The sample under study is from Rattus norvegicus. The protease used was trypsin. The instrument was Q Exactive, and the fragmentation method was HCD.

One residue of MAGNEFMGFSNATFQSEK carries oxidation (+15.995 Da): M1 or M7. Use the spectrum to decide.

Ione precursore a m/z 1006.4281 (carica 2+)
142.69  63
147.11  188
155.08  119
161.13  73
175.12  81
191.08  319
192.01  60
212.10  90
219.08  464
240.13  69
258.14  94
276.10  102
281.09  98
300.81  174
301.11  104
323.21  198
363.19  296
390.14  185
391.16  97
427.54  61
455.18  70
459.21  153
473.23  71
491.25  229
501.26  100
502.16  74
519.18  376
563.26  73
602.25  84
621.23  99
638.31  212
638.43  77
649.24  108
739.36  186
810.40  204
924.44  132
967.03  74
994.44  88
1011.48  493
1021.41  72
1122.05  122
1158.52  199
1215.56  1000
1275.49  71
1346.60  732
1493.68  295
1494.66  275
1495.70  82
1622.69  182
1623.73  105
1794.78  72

b2 at 219.08, b5 at 519.18 and y12 at 1346.60 will fit M1 but will not fit M7. The modification lies on M1, hence M[+15.9949]AGNEFMGFSNATFQSEK.

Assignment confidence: 99%
Assignments:
y11 1215.56
y12 1346.60
y9 1011.48
b2 219.08
b5 519.18
a2 191.08
y3 363.19
y13 1493.68
y4 491.25
y5 638.31
y7 810.40
y10 1158.52
y1 147.11
y6 739.36
b4 390.14
y14 1622.69
y8 924.44
b2-CH4SO 155.08
b6-NH3 649.24
int. GNE 301.11
b3 276.10
int. NEF 391.16
y2-H2O 258.14
b3-CH4SO 212.10
y9-NH3 994.44
b6-CH4SO 602.25
b5-NH3 502.16
y4-H2O 473.23
b5-CH4SO 455.18